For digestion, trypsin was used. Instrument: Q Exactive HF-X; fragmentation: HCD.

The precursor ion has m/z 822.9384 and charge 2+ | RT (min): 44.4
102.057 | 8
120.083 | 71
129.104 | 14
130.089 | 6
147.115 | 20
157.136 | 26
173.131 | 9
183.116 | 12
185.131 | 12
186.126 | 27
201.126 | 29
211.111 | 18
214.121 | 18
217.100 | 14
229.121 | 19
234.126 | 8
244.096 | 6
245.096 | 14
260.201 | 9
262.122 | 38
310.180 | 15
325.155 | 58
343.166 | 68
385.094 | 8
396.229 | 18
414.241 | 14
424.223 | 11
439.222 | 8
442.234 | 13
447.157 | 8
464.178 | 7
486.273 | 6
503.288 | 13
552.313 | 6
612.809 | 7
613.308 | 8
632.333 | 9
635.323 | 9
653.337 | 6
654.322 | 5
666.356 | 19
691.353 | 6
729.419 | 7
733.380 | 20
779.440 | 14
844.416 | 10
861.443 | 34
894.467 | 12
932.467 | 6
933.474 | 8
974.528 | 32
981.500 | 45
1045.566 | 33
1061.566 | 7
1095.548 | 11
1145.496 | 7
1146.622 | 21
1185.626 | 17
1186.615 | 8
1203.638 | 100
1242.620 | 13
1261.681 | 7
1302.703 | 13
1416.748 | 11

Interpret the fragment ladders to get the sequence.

Precursor neutral mass is 1643.862 Da (m/z 822.9384, charge state 2+).

Reading from the C-terminal end, the y series starts at water plus a proton (19.018):
y1 147.115: +128.097 = K
y2 260.201: +113.086 = L/I
y4 503.288: +243.087 = tentatively D + Q, or E + N, or G + W, order unknown
y5 632.333: +129.045 = E
y6 733.380: +101.047 = T
y7 861.443: +128.063 = Q
y8 974.528: +113.085 = L/I
y9 1045.566: +71.038 = A
y10 1146.622: +101.056 = T
y11 1203.638: +57.016 = G
y12 1302.703: +99.065 = V
y13 1416.748: +114.045 = N
Subtract the last y ion from the whole peptide (MH+): 228.12 = tentatively D + L/I, or E + V, order unknown

b series, N-terminal residue first, counted from a proton (1.007):
b2 229.121: +228.114 = tentatively D + L/I, or E + V, order unknown
b3 343.166: +114.045 = N
b4 442.234: +99.068 = V

Result: <228.114>NVGTALQTE<243.087>LK, incomplete where a mass is shown. I and L are not distinguished.

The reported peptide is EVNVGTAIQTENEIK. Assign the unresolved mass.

228.114: EV, 228.111 by calculation
243.087: NE, 243.086 by calculation
Its calculated mass is 1643.837 Da, and the precursor gives 1643.862.

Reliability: high
Identified fragments:
| m/z | ion |
|---|---|
| 1203.64 | y11 |
| 343.17 | b3 |
| 325.16 | b3-H2O |
| 861.44 | y7 |
| 1045.57 | y9 |
| 974.53 | y8 |
| 201.13 | a2 |
| 186.13 | int(VN-CO) |
| 157.14 | int(AI-CO) |
| 1146.62 | y10 |
| 147.12 | y1 |
| 733.38 | y6 |
| 229.12 | b2 |
| 214.12 | int(VN) |
| 211.11 | b2-H2O |
| 1185.63 | y11-H2O |
| 414.24 | a4 |
| 129.10 | y1-H2O |
| 503.29 | y4 |
| 1302.70 | y12 |
| 442.23 | b4 |
| 185.13 | int(AI) |
| 424.22 | b4-H2O |
| 1416.75 | y13 |
| 844.42 | y7-NH3 |
| 260.20 | y2 |
| 632.33 | y5 |
| 1186.62 | y11-NH3 |
| 102.06 | a1 |
| 130.09 | y1-NH3 |
| 653.34 | b7-H2O |
| 244.10 | int(EN) |
| 654.32 | b7-NH3 |